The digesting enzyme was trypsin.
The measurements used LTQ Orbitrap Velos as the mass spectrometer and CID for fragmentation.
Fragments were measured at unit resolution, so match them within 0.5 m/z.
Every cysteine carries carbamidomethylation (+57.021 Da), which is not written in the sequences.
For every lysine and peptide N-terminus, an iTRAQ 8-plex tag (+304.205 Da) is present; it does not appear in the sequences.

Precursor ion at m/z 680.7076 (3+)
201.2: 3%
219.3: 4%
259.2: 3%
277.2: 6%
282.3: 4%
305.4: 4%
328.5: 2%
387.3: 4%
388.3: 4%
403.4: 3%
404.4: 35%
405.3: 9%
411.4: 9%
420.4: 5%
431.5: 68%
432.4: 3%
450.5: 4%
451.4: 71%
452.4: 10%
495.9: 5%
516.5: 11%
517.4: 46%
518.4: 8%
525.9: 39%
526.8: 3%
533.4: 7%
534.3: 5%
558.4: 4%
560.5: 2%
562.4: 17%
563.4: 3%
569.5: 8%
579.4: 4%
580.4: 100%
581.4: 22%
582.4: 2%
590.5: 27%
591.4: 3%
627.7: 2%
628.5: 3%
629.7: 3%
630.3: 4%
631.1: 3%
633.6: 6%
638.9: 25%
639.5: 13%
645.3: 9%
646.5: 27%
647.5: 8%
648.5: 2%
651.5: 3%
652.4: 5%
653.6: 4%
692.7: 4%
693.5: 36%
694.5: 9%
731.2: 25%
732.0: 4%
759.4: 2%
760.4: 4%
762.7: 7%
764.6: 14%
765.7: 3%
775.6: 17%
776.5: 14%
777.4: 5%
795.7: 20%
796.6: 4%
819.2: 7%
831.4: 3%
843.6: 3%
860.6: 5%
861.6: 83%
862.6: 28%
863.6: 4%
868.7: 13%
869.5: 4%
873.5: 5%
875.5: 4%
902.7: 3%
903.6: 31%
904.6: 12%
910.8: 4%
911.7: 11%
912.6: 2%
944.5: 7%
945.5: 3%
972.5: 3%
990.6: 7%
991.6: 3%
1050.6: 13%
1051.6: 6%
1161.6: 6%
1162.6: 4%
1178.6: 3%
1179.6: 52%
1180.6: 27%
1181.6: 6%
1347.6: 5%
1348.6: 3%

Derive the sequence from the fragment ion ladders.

The uncharged mass of the precursor at m/z 680.7076 (3+) is 2039.101 Da.

y ladder as read from the C-terminus, with water plus a proton (19.018) as the base:
y1 451.4: +432.4 = K(+304.21)
y2 580.4: +129.0 = E
y3 693.5: +113.1 = L/I
y4 764.6: +71.1 = A
y5 861.6: +97.0 = P
y6 990.6: +129.0 = E
MH+ minus the last y ion: 1049.5 = an open gap

b ions read from the N-terminal end; the starting point is a proton (1.007):
b1 404.4: +403.4 = V with the terminal +304.21
b2 517.4: +113.0 = L/I
b3 646.5: +129.1 = E
b4 775.6: +129.1 = E
b5 903.6: +128.0 = Q
b6 1050.6: +147.0 = perhaps F, or M(+15.99)
b7 1179.6: +129.0 = E

So far the sequence reads VLEEQ{147.0}EPALEK, with masses in place of the unread parts. L = Leu or Ile.

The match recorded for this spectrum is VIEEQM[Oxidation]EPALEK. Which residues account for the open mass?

147.0 = M[Oxidation] (calculated 147.035)
The peptide's calculated mass is 2039.107 Da.

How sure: near certain
Fragment annotation: 404.4 (b1); 405.3 (b1 13C); 431.5 (y5^2+); 451.4 (y1); 452.4 (y1 13C); 495.9 (y6^2+); 517.4 (b2); 518.4 (b2 13C); 525.9 (b6^2+); 562.4 (y2-18); 569.5 (y7^2+); 580.4 (y2); 581.4 (y2 13C); 590.5 (b7^2+); 628.5 (b3-18); 633.6 (y8^2+); 638.9 (b8^2+); 646.5 (b3); 647.5 (b3 13C); 693.5 (y3); 694.5 (y3 13C); 731.2 (b10^2+); 764.6 (y4); 765.7 (y4 13C); 775.6 (b4); 795.7 (b11^2+); 843.6 (y5-18); 861.6 (y5); 862.6 (y5 13C); 903.6 (b5); 904.6 (b5 13C); 990.6 (y6); 991.6 (y6 13C); 1050.6 (b6); 1051.6 (b6 13C); 1179.6 (b7); 1180.6 (b7 13C)